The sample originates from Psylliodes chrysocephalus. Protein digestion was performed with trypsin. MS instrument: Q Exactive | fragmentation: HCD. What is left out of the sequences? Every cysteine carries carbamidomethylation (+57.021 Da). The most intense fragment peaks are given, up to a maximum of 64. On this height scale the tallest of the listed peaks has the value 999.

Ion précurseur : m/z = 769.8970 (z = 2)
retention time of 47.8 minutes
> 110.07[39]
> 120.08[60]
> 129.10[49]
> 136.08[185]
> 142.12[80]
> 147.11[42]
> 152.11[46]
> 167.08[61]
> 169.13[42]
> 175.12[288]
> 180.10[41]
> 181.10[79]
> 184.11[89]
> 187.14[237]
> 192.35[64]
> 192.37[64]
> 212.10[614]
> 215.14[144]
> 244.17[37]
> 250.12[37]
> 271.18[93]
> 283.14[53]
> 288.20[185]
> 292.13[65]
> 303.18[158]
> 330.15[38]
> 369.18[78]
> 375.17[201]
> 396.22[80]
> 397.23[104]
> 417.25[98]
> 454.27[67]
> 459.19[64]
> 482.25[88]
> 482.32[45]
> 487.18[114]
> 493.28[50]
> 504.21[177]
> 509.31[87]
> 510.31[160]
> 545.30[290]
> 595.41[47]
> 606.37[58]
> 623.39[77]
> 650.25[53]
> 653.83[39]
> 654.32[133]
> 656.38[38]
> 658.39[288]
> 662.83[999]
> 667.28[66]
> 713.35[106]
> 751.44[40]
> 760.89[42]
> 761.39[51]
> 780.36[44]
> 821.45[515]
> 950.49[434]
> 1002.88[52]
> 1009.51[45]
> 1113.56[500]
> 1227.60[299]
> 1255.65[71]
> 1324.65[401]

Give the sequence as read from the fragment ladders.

The precursor sits at m/z 769.8970 with charge 2+, so the neutral mass is 1537.779 Da.

The y series is read from the C-terminus and starts from water plus a proton (19.018):
y1 175.12: +156.10 = R
y2 288.20: +113.08 = L/I
y3 417.25: +129.05 = E
y4 545.30: +128.05 = Q
y5 658.39: +113.09 = L/I
y6 821.45: +163.06 = Y
y7 950.49: +129.04 = E
y8 1113.56: +163.07 = Y
y9 1227.60: +114.04 = N
y10 1324.65: +97.05 = P
Spacing between the final y ion and MH+: 214.14 = a mass that would fit L/I + T

Together the steps give <gap 214.14>PNYEYLQELR, with each open stretch written as its mass. Any L could be I.

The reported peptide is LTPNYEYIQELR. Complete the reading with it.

LT accounts for the 214.14 gap (calc. 214.132).
Whole peptide: calculated 1537.778 Da, measured 1537.779.

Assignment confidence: near certain
Annotated peaks: imm. Y (136.08) | y1 (175.12) | int PN-28 (184.11) | a2 (187.14) | int PN (212.10) | b2 (215.14) | y2-17 (271.18) | y2 (288.20) | int PNY (375.17) | y3 (417.25) | int PNYE (504.21) | y4 (545.30) | y10-18^2 (653.83) | y10-17^2 (654.32) | y5 (658.39) | y10^2 (662.83) | int PNYEY (667.28) | y11^2 (713.35) | precursor-18^2 (760.89) | precursor-17^2 (761.39) | int PNYEYI (780.36) | y6 (821.45) | y7 (950.49) | y8 (1113.56) | y9 (1227.60) | y10 (1324.65)